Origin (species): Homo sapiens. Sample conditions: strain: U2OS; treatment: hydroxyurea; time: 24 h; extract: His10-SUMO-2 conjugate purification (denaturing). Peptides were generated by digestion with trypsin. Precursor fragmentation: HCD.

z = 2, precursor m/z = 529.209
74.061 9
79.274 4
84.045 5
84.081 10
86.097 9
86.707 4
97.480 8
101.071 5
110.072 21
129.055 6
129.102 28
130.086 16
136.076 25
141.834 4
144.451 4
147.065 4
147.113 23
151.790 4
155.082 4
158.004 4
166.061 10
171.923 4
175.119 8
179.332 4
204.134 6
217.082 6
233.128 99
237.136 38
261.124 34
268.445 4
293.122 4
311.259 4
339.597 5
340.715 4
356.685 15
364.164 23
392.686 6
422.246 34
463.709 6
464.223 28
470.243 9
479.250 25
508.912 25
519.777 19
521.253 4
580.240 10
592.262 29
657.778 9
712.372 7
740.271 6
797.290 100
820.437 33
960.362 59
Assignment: PYGC[Carbamidomethyl]SEC[Carbamidomethyl]GK
Confidence: moderate, 75%
Alternative assignments: PYGC[Carbamidomethyl]TDC[Carbamidomethyl]GK, very low, 15%
More than one sequence is compatible with the scan.
Identified fragments (top candidate): 84.045 (imm E-H2O) | 84.081 (imm K-NH3) | 129.102 (y(1)-H2O) | 130.086 (y(1)-NH3) | 136.076 (imm Y) | 147.113 (y(1)) | 204.134 (y(2)) | 217.082 (int SE) | 233.128 (a(2)) | 261.124 (b(2)) | 364.164 (y(3)) | 580.240 (y(5)) | 740.271 (y(6)) | 797.290 (y(7)) | 960.362 (y(8))